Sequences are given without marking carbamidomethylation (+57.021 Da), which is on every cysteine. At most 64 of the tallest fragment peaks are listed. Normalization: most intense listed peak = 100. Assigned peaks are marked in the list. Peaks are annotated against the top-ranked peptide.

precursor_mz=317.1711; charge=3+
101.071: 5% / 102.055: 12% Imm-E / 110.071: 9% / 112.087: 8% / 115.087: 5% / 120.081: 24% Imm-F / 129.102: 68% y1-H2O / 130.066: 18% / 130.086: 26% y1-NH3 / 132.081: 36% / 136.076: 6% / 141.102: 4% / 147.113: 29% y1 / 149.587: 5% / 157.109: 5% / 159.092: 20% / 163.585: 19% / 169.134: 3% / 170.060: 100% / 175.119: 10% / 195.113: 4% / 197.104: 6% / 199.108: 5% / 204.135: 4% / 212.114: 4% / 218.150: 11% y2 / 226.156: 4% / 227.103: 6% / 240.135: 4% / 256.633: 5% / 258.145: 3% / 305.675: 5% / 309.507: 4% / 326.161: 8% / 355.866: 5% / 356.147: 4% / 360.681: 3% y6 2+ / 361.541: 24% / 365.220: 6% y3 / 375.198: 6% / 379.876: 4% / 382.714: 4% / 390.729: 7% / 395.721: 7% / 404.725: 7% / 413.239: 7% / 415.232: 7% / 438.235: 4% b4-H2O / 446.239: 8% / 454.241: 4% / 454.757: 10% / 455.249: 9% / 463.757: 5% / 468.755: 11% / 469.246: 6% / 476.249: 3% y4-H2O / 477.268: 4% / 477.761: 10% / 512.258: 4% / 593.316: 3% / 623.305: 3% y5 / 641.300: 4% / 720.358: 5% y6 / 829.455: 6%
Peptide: TKPEEFAK (confidence 0.99)
Modified residues: none
Chemical formula: C43H68N10O14
Error: -0.2 ppm
Matched intensity: 29%
Cleavages seen: 5 of 7
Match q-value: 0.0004
Precursor neutral mass: 948.491 Da

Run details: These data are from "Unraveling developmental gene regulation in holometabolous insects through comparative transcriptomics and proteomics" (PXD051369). The sample originates from Bombyx mori. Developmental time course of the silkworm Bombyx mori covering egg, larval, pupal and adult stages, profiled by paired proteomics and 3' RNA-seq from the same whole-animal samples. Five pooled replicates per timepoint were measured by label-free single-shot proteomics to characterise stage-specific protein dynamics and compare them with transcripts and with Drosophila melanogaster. The sample: material: whole animal; time: pupa, day 3 post-pupation; stage: pupa. The peptides result from digestion with trypsin. The spectra come from Orbitrap Exploris 480, and fragmentation was by HCD.